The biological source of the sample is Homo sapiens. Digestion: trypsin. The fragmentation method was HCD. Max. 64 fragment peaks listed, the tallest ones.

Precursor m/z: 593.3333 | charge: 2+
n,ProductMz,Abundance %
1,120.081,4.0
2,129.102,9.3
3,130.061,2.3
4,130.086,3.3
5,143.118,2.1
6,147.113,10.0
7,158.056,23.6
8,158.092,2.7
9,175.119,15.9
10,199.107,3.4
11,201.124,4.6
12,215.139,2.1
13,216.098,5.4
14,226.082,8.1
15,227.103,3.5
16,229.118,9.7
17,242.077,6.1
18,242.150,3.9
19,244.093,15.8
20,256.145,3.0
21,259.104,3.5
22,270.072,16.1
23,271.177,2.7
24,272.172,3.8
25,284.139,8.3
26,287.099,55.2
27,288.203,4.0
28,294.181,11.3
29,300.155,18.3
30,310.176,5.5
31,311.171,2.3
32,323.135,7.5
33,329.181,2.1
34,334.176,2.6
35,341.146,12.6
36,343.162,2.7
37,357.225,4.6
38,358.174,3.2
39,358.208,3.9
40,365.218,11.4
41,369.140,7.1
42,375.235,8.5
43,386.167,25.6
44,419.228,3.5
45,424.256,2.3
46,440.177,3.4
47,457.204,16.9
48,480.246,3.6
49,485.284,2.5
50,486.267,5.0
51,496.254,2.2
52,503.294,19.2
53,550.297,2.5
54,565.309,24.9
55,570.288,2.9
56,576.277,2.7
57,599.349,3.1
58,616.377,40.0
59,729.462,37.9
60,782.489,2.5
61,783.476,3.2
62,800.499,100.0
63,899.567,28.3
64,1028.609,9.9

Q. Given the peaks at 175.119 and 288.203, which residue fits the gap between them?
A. The spacing of 113.084 matches leucine or isoleucine (L/I), whose residue mass is 113.084.

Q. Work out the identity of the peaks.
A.
ion	m/z
y1	175.119
y2	288.203
y3	375.235
y4	503.294
y5	616.377
y6	729.462
y7	800.499
y8	899.567
y9	1028.609
b1	158.056
b2	287.099
b3	386.167
b4	457.204
b5	570.288
y1-17	158.092
y2-17	271.177
y3-18	357.225
y3-17	358.208
y4-18	485.284
y4-17	486.267
y5-17	599.349
y7-18	782.489
y7-17	783.476
b2-17	270.072
b3-17	369.140
b4-17	440.177
a1	130.061
a2	259.104
a3	358.174
int. SL	201.124
int. QS	216.098
int. EV	229.118
int. LQ	242.150
int. EVA	300.155
int. LQS-18	311.171
int. LQS	329.181

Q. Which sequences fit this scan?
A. (+43.01)-NEVAILQSLR
Assignment confidence: secure
Not ruled out: nothing close

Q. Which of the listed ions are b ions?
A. b1, b2, b3, b4 and b5.

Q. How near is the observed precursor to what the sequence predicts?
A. That is an error of +0.6 ppm, since the calculated m/z is 593.3329.

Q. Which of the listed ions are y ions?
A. y1, y2, y3, y4, y5, y6, y7, y8 and y9.

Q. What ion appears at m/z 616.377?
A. The ion y5 gives the peak at m/z 616.377; it corresponds to the last 5 residues (LQSLR), charge 1+.